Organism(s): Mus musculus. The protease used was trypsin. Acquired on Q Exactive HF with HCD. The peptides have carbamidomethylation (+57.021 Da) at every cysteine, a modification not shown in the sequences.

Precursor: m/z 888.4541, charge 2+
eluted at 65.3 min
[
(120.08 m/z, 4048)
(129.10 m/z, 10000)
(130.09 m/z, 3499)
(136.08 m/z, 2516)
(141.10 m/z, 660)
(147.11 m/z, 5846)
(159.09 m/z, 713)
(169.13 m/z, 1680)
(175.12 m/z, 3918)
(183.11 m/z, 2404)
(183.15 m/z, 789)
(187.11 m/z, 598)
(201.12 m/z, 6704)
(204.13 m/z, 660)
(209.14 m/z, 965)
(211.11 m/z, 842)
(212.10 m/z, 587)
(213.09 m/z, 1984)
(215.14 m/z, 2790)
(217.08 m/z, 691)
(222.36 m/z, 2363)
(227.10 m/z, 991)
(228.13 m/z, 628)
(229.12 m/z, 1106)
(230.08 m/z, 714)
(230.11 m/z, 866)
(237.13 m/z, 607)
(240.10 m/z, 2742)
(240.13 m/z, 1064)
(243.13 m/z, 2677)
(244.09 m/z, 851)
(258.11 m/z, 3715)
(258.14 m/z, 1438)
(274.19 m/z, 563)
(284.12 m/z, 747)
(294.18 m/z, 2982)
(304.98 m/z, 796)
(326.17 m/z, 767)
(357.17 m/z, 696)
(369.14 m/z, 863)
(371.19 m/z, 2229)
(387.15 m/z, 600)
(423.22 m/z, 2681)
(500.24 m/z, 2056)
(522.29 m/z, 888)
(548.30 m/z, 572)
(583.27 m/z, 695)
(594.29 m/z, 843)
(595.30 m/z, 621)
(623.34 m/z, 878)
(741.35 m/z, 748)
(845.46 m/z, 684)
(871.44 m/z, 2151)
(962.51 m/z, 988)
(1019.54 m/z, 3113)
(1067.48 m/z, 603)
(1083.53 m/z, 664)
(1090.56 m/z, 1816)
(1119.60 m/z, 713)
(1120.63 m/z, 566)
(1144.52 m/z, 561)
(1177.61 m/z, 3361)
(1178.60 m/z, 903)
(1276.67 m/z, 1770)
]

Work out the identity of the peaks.
147.11 y1 +K, 423.22 y3 +FE, 522.29 y4 +V, 623.34 y5 +T, 962.51 y8 +PEL, 1019.54 y9 +G, 1090.56 y10 +A, 1177.61 y11 +S, 1276.67 y12 +V, 243.13 b2 +LE, 371.19 b3 +Q, 500.24 b4 +E, 129.10 y1-H2O, 130.09 y1-NH3, 258.14 y2-H2O, 215.14 a2, 284.12 internal-GPE, 357.17 internal-QEV, 120.08 immonium F

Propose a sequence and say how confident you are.
LEQEVSAGPELTVFEK (very high)